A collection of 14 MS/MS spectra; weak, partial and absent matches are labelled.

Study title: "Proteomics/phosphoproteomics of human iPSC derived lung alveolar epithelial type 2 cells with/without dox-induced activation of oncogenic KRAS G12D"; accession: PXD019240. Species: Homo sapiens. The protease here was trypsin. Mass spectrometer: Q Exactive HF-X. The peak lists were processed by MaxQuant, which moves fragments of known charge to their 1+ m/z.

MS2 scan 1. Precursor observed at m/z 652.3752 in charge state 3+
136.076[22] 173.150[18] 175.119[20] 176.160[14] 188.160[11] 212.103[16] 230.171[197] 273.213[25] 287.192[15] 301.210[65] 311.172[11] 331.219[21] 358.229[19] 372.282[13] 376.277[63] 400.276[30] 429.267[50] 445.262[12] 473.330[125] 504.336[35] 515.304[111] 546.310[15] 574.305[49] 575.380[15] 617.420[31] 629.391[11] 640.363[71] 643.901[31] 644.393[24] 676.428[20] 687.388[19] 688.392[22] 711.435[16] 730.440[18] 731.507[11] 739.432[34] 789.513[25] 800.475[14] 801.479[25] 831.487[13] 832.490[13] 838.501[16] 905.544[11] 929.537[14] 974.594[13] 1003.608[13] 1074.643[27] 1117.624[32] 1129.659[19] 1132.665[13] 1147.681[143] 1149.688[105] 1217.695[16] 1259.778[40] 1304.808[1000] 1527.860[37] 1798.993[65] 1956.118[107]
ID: [+229.1629]-GAAPNVVYTYTGK[+229.1629]R
Certainty: high, 90%
Elemental formula: C83[13C]8H145N21[15N]2O24
Backbone bonds with an ion: 7 of 13
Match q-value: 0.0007
Stretches of unproven order: P4-N5, Y8-K13
Fragment matches:
y1	175.119
y7	1117.624
b1	287.192
b2	358.229
b3	429.267
b5	640.363
b6	739.432
b7	838.501
a6	711.435
immonium Y	136.076
intact tag	230.171

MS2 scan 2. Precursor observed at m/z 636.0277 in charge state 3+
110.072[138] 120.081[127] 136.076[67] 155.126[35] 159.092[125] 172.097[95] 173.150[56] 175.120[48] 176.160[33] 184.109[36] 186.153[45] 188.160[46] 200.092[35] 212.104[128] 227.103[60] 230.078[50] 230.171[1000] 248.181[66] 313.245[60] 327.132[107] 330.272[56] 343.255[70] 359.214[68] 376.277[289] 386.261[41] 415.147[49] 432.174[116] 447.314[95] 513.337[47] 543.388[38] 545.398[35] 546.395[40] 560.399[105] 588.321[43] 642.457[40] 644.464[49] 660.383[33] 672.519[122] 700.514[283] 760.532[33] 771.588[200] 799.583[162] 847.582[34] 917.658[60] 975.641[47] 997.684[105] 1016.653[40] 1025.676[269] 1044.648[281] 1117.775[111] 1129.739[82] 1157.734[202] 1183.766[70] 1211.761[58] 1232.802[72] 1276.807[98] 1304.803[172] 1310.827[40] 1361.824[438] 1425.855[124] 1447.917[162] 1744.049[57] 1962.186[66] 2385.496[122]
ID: [+229.1629]-EAGTVK[+229.1629]LFGLPNDS
Certainty: very high, 99%
Elemental formula: C80[13C]8H142N18[15N]2O26
Backbone bonds with an ion: 7 of 13
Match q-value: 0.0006
Stretches of unproven order: A2-T4, V5-K6, P11-S14
Fragment matches:
y4	432.174
b1	359.214
b4	588.321
b6	1044.648
b7	1157.734
b8	1304.803
b9	1361.824
y4-NH3	415.147
a6	1016.653
a7	1129.739
a8	1276.807
internal PND	327.132
immonium F	120.081
intact tag	230.171

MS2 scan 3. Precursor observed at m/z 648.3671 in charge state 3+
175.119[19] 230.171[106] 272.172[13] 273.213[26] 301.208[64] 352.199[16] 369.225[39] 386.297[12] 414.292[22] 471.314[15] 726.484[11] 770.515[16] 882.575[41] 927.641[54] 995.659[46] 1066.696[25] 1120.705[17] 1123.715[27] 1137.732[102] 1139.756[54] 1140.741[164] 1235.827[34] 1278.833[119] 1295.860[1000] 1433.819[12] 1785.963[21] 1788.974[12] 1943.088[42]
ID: [+229.1629]-TFNLEK[+229.1629]QNHTPR
Certainty: high, 90%
Elemental formula: C80[13C]8H141N23[15N]2O24
Backbone bonds with an ion: 3 of 11
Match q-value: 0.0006
Stretches of unproven order: T1-N8, H9-T10
Fragment matches:
y1	175.119
y2	272.172
b8	1433.819
precursor	1943.088
intact tag	230.171

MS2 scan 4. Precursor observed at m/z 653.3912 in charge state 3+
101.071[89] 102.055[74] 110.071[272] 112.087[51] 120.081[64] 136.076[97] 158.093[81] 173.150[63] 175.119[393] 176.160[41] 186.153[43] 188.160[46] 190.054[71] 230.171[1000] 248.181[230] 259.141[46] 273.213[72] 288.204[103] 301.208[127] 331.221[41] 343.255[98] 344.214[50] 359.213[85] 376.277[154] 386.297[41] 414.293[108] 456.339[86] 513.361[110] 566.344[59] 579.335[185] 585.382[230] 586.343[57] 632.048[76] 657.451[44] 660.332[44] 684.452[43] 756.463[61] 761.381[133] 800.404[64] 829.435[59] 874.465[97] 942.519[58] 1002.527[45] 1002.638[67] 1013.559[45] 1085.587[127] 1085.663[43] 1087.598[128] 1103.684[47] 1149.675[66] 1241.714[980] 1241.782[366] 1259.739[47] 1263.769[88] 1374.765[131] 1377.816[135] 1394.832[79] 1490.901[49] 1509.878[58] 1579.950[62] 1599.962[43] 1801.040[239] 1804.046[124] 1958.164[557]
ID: [+229.1629]-EISYAIK[+229.1629]NIHGVR
Certainty: high, 90%
Elemental formula: C83[13C]8H150N22[15N]2O23
Backbone bonds with an ion: 5 of 12
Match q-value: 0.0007
Stretches of unproven order: I2-K7, H10-V12
Fragment matches:
y1	175.119
y12	1599.962
b1	359.213
b7	1263.769
b8	1377.816
b9	1490.901
y1-NH3	158.093
a1	331.221
precursor	1958.164
immonium E	102.055
immonium H	110.071
immonium R-NH3	112.087
immonium Y	136.076
intact tag	230.171

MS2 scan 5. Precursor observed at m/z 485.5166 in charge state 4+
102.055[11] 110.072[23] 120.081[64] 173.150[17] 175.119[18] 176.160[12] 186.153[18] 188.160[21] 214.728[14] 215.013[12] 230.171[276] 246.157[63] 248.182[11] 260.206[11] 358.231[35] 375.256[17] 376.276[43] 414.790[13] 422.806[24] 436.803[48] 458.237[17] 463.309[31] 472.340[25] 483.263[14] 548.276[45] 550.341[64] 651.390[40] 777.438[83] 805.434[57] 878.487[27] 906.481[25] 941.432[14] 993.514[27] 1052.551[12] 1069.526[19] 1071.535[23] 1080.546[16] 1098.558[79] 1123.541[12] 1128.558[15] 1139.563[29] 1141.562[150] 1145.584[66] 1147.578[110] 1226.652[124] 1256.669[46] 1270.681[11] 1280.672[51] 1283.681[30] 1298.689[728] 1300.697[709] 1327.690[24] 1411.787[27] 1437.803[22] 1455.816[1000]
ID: [+229.1629]-QQEGFK[+229.1629]GTFPDAR
Certainty: high, 90%
Elemental formula: C81[13C]8H137N21[15N]2O25
Backbone bonds with an ion: 4 of 12
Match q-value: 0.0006
Stretches of unproven order: Q2-F9, P10-D11
Fragment matches:
y1	175.119
y2	246.157
y4	458.237
b1	358.231
immonium E	102.055
immonium F	120.081
intact tag	230.171

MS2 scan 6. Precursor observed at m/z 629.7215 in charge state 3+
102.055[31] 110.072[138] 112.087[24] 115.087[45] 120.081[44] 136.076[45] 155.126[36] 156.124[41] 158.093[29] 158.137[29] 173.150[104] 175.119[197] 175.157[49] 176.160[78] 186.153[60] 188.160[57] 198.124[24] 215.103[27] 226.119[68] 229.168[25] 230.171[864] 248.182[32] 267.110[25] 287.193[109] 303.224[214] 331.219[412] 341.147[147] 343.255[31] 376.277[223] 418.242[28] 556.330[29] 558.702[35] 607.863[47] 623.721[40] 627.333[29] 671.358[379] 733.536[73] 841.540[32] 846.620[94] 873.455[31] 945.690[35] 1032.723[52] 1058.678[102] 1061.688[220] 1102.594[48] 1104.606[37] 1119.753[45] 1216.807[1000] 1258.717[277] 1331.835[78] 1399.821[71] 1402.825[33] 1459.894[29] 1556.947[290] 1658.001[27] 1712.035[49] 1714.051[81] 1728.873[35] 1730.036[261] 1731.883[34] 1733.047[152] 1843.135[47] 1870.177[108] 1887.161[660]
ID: [+229.1629]-TPQDPSSVLK[+229.1629]K[+229.1629]
Certainty: very high, 99%
Elemental formula: C76[13C]12H150N17[15N]3O24
Backbone bonds with an ion: 10 of 10
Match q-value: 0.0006
Stretches of unproven order: none
Fragment matches:
y1	376.277
y2	733.536
y3	846.620
y4	945.690
y5	1032.723
y6	1119.753
y7	1216.807
y8	1331.835
y9	1459.894
y10	1556.947
b1	331.219
b3	556.330
b4	671.358
a1	303.224
precursor-H2O^3	623.721
precursor	1887.161
internal PQD	341.147
internal PSSVLK[+229.1629]	841.540
intact tag	230.171

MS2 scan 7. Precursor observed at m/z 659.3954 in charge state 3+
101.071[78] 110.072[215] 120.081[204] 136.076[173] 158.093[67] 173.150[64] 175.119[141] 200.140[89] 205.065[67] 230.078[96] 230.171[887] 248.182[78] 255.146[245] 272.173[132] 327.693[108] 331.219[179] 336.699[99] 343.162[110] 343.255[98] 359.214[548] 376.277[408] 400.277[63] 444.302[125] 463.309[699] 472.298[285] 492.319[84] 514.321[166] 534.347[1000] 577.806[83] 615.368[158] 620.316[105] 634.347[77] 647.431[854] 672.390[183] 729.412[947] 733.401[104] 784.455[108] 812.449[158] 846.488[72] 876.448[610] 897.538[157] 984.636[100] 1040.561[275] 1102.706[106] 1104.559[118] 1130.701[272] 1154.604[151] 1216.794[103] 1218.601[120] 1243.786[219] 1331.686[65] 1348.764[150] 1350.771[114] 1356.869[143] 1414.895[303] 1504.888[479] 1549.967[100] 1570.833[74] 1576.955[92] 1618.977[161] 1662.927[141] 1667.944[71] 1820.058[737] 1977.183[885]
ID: [+229.1629]-ELPGK[+229.1629]FLLGYQPR
Certainty: very high, 99%
Elemental formula: C88[13C]8H152N20[15N]2O22
Backbone bonds with an ion: 9 of 12
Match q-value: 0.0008
Stretches of unproven order: P3-K5, G9-Y10
Fragment matches:
y1	175.119
y2	272.173
y5	620.316
y6	733.401
y7	846.488
y11	1504.888
b1	359.214
b2	472.298
b5^2	492.319
b6	1130.701
b7	1243.786
b8	1356.869
b10	1576.955
y1-NH3	158.093
y2-NH3	255.146
a1	331.219
a2	444.302
a6	1102.706
immonium Q	101.071
immonium F	120.081
immonium Y	136.076
intact tag	230.171

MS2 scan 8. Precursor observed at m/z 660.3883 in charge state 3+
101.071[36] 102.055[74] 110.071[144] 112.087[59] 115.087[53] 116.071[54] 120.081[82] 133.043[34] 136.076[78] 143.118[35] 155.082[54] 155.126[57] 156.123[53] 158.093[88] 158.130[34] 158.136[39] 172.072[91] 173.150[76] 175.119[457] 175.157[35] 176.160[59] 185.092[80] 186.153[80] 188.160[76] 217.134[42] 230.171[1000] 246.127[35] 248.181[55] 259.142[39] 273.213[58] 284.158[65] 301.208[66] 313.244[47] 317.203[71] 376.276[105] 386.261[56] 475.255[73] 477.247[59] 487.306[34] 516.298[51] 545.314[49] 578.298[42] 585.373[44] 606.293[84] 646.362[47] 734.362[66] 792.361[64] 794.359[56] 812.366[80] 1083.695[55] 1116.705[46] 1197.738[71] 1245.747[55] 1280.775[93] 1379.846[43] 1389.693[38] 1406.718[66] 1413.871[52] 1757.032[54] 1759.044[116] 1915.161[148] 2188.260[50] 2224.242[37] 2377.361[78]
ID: [+229.1629]-ATGGPLK[+229.1629]NM[+15.9949]VLFTR
Certainty: high, 90%
Elemental formula: C83[13C]8H153N21[15N]2O23S
Backbone bonds with an ion: 5 of 13
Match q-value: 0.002
Stretches of unproven order: T2-G4, P5-K7, M9-T13
Fragment matches:
y1	175.119
b1	301.208
b4	516.298
b7	1083.695
b8	1197.738
y1-NH3	158.093
y2-NH3	259.142
b9-CH4SO	1280.775
b10-CH4SO	1379.846
a1	273.213
immonium R-NH3	112.087
immonium F	120.081
intact tag	230.171

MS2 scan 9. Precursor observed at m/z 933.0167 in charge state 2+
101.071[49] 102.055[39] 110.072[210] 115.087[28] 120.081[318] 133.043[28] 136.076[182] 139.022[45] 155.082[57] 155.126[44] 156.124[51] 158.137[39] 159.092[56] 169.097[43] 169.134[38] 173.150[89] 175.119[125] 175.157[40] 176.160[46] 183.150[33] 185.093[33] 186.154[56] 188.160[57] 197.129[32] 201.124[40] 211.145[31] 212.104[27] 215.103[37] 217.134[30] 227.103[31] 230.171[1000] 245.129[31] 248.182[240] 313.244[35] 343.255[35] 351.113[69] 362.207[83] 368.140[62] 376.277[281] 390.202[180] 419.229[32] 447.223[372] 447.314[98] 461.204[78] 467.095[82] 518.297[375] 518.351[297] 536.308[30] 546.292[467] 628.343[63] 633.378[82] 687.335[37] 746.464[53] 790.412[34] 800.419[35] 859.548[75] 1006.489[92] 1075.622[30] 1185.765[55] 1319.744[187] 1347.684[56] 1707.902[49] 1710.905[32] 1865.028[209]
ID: [+229.1629]-C[+57.0215]GVPFTDLLDAAK[+229.1629]
Certainty: very high, 99%
Elemental formula: C78[13C]8H139N17[15N]2O24S
Backbone bonds with an ion: 10 of 12
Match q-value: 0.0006
Stretches of unproven order: P4-F5, T6-D7
Fragment matches:
y1	376.277
y2	447.314
y3	518.351
y4	633.378
y5	746.464
y6	859.548
y8	1075.622
y10	1319.744
b1	390.202
b2	447.223
b3	546.292
b5	790.412
b7	1006.489
b10	1347.684
a1	362.207
a2	419.229
a3	518.297
precursor	1865.028
internal VP-CO	169.134
internal VP	197.129
internal PF-CO	217.134
internal PF	245.129
internal PFTD	461.204
immonium F	120.081
immonium C(cam)	133.043
intact tag	230.171

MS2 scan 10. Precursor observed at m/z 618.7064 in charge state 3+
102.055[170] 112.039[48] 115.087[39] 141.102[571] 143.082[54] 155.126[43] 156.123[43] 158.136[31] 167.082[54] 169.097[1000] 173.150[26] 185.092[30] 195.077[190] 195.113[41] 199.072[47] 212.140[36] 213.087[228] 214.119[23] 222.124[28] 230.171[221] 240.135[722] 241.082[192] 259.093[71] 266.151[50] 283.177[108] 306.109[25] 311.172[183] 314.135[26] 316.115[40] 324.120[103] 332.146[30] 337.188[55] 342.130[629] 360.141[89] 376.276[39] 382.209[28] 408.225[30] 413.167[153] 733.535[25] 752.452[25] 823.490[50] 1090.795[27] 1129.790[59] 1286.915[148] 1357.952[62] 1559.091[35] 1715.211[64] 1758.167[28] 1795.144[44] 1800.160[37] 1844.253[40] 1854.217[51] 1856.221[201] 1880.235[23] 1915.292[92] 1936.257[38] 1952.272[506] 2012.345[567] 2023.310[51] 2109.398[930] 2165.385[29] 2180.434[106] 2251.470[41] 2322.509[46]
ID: [+229.1629]-IQSDREYK[+229.1629]K[+229.1629]
Certainty: low, 45%
Close rivals: [+229.1629]-LQSDREYK[+229.1629]K[+229.1629] [low, 45%]
Fragment matches, taking the likeliest candidate:
y1	376.276
y2	733.535
immonium E	102.055
intact tag	230.171

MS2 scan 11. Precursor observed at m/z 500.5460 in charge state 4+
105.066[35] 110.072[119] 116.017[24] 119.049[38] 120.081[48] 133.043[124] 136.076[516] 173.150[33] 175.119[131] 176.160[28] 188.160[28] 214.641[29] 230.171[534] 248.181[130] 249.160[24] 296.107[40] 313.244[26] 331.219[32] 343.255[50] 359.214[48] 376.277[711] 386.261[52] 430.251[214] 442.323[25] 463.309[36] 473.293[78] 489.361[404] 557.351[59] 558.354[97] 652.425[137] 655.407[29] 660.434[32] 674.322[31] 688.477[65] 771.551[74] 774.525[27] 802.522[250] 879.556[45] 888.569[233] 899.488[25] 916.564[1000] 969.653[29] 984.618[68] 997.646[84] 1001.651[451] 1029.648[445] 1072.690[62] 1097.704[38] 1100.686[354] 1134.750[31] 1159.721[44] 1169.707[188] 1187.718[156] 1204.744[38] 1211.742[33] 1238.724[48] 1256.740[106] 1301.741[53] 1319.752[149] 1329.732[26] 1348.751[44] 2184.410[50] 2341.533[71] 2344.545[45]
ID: [+229.1629]-TK[+229.1629]NNLASC[+57.0215]YLK[+229.1629]
Certainty: very high, 99%
Elemental formula: C80[13C]12H154N19[15N]3O24S
Backbone bonds with an ion: 10 of 10
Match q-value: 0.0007
Stretches of unproven order: none
Fragment matches:
y1	376.277
y2	489.361
y3	652.425
y5	899.488
b1	331.219
b2	688.477
b3	802.522
b4	916.564
b5	1029.648
b6	1100.686
b7	1187.718
b7-H2O	1169.707
b8-H2O	1329.732
a3	774.525
a4	888.569
a5	1001.651
a6	1072.690
a7	1159.721
immonium C(cam)	133.043
immonium Y	136.076
intact tag	230.171

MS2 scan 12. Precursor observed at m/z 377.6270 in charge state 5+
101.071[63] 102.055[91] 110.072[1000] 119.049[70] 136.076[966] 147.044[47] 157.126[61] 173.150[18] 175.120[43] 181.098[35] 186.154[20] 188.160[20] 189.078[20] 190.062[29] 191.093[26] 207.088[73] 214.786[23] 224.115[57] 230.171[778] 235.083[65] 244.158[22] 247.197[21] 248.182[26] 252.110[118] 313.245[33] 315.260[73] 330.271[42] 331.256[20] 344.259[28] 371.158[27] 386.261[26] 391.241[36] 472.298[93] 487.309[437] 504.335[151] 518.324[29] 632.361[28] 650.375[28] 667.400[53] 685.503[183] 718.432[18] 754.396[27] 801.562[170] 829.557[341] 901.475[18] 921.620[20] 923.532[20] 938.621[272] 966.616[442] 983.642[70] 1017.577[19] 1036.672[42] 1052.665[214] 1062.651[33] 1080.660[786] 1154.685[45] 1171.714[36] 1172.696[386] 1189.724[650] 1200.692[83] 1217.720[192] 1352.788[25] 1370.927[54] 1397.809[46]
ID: [+229.1629]-IEK[+229.1629]HNHYQK[+229.1629]
Certainty: very high, 99%
Elemental formula: C77[13C]12H141N20[15N]3O21
Backbone bonds with an ion: 6 of 8
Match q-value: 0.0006
Stretches of unproven order: I1-E2, Q8-K9
Fragment matches:
y2	504.335
y3	667.400
b2	472.298
b3	829.557
b4	966.616
b5	1080.660
b6	1217.720
y2-NH3	487.309
y2-NH3^2	244.158
y3-NH3	650.375
y5-NH3	901.475
b5-H2O	1062.651
b6-NH3	1200.692
a1	315.260
a3	801.562
a4	938.621
a5	1052.665
a6	1189.724
internal HN-CO	224.115
internal HN	252.110
immonium Q	101.071
immonium E	102.055
immonium H	110.072
immonium Y	136.076
intact tag	230.171

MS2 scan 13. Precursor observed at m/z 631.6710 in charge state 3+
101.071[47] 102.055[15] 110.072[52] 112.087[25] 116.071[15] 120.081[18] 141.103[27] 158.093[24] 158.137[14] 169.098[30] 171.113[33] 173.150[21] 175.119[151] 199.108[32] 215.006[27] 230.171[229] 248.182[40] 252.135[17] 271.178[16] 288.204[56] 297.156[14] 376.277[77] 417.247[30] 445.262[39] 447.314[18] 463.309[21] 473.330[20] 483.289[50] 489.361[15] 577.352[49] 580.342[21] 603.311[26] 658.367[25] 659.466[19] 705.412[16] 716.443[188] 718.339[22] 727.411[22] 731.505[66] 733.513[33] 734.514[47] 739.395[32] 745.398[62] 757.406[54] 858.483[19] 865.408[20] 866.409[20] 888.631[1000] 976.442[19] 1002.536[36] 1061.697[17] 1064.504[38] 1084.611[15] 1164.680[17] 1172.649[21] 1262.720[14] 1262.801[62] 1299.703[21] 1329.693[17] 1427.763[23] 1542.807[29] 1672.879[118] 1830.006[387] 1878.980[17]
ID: [+229.1629]-NRPFM[+15.9949]GSISQQNIR
Certainty: high, 90%
Elemental formula: C77[13C]4H134N25[15N]O24S
Backbone bonds with an ion: 6 of 13
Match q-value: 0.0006
Stretches of unproven order: N1-M5, G6-S7, Q10-N12
Fragment matches:
y1	175.119
y2	288.204
y5	658.367
y6	745.398
y7	858.483
y9	1002.536
y1-NH3	158.093
y2-NH3	271.178
y12-CH4SO	1329.693
b2-NH3	483.289
b3-NH3	580.342
b4-NH3	727.411
b8-CH4SO	1084.611
b10-CH4SO	1299.703
b11-CH4SO	1427.763
immonium Q	101.071
immonium R-NH3	112.087
immonium F	120.081
intact tag	230.171

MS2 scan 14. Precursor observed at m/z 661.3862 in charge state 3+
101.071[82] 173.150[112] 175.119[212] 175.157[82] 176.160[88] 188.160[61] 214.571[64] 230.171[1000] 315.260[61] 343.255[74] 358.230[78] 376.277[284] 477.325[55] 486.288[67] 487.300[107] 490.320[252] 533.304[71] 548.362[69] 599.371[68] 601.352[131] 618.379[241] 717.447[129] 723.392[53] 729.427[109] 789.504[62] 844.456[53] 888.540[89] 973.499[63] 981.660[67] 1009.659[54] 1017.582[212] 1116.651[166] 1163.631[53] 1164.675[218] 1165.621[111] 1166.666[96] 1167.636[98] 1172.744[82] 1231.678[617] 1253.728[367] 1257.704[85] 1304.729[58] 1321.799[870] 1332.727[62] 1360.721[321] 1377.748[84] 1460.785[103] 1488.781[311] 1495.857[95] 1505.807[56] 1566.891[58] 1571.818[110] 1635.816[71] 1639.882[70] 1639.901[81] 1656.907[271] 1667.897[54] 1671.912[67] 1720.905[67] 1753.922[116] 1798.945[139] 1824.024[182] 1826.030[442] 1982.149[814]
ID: [+229.1629]-IAK[+229.1629]THEDIEAQIR
Certainty: high, 90%
Elemental formula: C81[13C]8H150N22[15N]2O26
Backbone bonds with an ion: 7 of 12
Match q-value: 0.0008
Stretches of unproven order: A2-H5, I8-E9, Q11-I12
Fragment matches:
y1	175.119
y4	487.300
y6	729.427
y7	844.456
y8	973.499
y12	1639.901
b1	343.255
b5	1009.659
b7	1253.728
b9	1495.857
b10	1566.891
a1	315.260
a5	981.660
precursor	1982.149
immonium Q	101.071
intact tag	230.171